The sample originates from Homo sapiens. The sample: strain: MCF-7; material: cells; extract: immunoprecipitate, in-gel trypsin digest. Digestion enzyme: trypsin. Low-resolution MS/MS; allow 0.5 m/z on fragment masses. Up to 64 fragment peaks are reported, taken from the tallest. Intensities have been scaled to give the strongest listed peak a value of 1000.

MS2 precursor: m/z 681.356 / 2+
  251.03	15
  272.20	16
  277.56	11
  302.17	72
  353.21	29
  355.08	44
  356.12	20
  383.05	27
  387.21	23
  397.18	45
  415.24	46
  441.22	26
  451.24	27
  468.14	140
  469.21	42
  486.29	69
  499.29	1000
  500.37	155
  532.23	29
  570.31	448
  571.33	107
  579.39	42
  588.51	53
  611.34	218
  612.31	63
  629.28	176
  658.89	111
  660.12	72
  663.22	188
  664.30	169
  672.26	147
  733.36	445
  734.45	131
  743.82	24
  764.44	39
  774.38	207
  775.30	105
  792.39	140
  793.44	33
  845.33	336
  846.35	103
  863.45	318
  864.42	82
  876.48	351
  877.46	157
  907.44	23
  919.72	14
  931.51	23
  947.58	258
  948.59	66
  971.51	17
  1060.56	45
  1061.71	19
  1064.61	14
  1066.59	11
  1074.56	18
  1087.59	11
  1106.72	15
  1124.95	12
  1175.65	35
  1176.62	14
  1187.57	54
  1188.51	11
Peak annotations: 499.29 y4, 570.31 y5 +A, 733.36 y6 +Y, 876.48 y7 +E[Methyl], 947.58 y8 +A, 1060.56 y9 +L, 1175.65 y10 +D, 588.51 y10++, 302.17 b3 +SVD, 415.24 b4 +L, 486.29 b5 +A, 629.28 b6 +E[Methyl], 792.39 b7 +Y, 863.45 b8 +A, 1074.56 b10 +PN, 1187.57 b11 +L, 579.39 y10-H2O++, 397.18 b4-H2O, 468.14 b5-H2O, 611.34 b6-H2O, 774.38 b7-H2O, 845.33 b8-H2O, 387.21 a4, 764.44 a7, 672.26 p-H2O++, 500.37 y4 isotope, 571.33 y5 isotope, 734.45 y6 isotope, 775.30 b7-H2O isotope, 793.44 b7 isotope, 846.35 b8-H2O isotope, 864.42 b8 isotope, 877.46 y7 isotope, 948.59 y8 isotope, 1061.71 y9 isotope, 1176.62 y10 isotope, 1188.51 b11 isotope
Putative IDs:
1. SVDLAE[Methyl]YAPNLR	high
Molecular formula: C60H96N16O20
Calculated mass: 1360.6987 Da
Bonds covered: 9 of 11
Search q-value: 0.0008
Order not fixed by the main ion series: S1-V2, P9-N10